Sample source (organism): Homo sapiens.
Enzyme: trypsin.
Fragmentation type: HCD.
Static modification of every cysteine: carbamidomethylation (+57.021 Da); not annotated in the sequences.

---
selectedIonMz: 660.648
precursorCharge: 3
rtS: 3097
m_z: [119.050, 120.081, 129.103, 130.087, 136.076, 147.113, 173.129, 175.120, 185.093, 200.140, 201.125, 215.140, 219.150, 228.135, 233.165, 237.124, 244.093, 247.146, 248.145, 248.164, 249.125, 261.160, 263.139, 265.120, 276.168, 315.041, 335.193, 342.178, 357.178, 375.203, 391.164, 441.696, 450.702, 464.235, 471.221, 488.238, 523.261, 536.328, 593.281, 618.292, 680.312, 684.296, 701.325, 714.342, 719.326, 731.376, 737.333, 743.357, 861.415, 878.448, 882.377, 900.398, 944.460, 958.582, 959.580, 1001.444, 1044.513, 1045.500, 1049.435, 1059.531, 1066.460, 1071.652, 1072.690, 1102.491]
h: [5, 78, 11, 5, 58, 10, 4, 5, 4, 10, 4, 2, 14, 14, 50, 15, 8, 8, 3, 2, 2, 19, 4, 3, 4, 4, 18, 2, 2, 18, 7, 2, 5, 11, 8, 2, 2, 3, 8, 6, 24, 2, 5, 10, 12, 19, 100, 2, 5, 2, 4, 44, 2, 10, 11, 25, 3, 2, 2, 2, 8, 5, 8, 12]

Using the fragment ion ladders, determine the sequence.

Taking the precursor at m/z 660.648 with its charge of 3+, we get a neutral mass of 1978.922 Da.

Start at 19.018 (water plus a proton) and follow the y series from the C-terminus:
y1 147.113: +128.095 = K
y2 248.164: +101.051 = T
y3 335.193: +87.029 = S
y4 464.235: +129.042 = E
y5 593.281: +129.046 = E
y6 680.312: +87.031 = S
y7 737.333: +57.021 = G
y8 900.398: +163.065 = Y
y9 1001.444: +101.046 = T
y10 1102.491: +101.047 = T
The last y ion falls 877.44 short of MH+, which corresponds to residues not identified by this step

b ions: N-terminus first, starting mass one proton (1.007):
b2 261.160: +260.153 = a gap that could be F + L/I
b3 375.203: +114.043 = N
b? 731.376: +356.173 = residues not identified by this step
b? 878.448: +147.072 = F

Together the steps give <gap 260.153>N<gap 356.173>FTTYGSEESTK, with each open stretch written as its mass.

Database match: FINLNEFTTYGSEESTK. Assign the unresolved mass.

260.153: FI, 260.152 by calculation
356.173: LNE, 356.170 by calculation
Total: 1978.916 Da calculated, 1978.922 Da from the precursor.

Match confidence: 99%
Assignments: y1 +K at 147.113; y2 +T at 248.164; y3 +S at 335.193; y4 +E at 464.235; y5 +E at 593.281; y6 +S at 680.312; y7 +G at 737.333; y8 +Y at 900.398; y8^2 at 450.702; y9 +T at 1001.444; y10 +T at 1102.491; b2 +FI at 261.160; b3 +N at 375.203; b6 +LNE at 731.376; b7 +F at 878.448; y1-18 at 129.103; y1-17 at 130.087; y7-18 at 719.326; y8-18^2 at 441.696; b6-17 at 714.342; b7-17 at 861.415; a2 at 233.165; IN-28 internal at 200.140; IN internal at 228.135; TY-28 internal at 237.124; NE internal at 244.093; FT internal at 249.125; TY internal at 265.120; NLN internal at 342.178; LNE internal at 357.178; NEF internal at 391.164; NLNE internal at 471.221; imm(F) at 120.081; imm(Y) at 136.076